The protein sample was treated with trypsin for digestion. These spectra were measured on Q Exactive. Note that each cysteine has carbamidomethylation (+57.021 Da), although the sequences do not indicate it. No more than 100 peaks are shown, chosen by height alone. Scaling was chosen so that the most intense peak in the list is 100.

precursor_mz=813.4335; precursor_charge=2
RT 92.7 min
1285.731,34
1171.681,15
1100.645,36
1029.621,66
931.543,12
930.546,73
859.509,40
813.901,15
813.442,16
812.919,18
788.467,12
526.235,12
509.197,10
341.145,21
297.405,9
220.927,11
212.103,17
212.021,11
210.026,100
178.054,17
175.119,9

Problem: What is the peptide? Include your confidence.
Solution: NPENAAVAATTGLLQR (near certain, 99%)

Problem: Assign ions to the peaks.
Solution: 175.119 -> y_1 | 788.467 -> y_7 | 859.509 -> y_8 | 930.546 -> y_9 | 1029.621 -> y_10 | 1100.645 -> y_11 | 1171.681 -> y_12 | 1285.731 -> y_13 | 212.103 -> b_2 | 341.145 -> b_3 | 526.235 -> b_5 | 509.197 -> b_5-NH3 | 813.442 -> precursor²⁺ | 931.543 -> y_9 isotope

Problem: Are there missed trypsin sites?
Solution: There are none.